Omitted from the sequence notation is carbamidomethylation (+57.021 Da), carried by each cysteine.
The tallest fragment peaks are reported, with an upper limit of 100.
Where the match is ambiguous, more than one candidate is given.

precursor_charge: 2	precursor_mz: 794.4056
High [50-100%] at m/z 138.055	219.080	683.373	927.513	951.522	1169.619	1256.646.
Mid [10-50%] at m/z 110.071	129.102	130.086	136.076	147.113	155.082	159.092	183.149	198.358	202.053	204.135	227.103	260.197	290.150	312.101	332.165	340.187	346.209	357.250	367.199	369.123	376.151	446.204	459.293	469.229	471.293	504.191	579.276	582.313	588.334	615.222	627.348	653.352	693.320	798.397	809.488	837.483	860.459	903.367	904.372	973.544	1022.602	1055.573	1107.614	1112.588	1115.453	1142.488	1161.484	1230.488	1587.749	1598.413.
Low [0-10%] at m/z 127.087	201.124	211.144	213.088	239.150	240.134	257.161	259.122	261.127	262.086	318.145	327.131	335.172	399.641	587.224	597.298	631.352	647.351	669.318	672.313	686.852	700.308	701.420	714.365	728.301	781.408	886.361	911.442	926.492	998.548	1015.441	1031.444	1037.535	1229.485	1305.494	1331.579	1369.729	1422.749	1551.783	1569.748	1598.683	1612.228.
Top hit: AM[+15.9949]ISGGGAPEIEIAQK - 99%
PTMs: oxidation on M2
Formula: C67H114N18O24S
Theoretical neutral mass: 1586.7974 Da
Explained intensity: 34%
Cleavages seen: 12 of 15
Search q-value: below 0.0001
Protein: T-complex protein 1 subunit delta (G4VHD9)
Stretches of unproven order: A1-M2, P9-E10, A14-Q15
Marked peaks:
129.102 → y1-H2O
130.086 → y1-NH3
147.113 → y1
155.082 → b2-CH4SO
219.080 → b2
257.161 → y2-H2O
332.165 → b3
340.187 → int. PEI
346.209 → y3
459.293 → y4
469.229 → int. PEIE
582.313 → int. PEIEI
588.334 → y5
597.298 → b8-CH4SO
653.352 → int. PEIEIA
701.420 → y6
927.513 → y8
998.548 → y9
1055.573 → y10
1112.588 → y11
1169.619 → y12
1256.646 → y13
1369.729 → y14

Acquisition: The sample analysed here came from Schistosoma mansoni. Conditions of this sample: material: esophageal fragment; time: adult, 45 days after mouse infection. Cleavage enzyme: trypsin.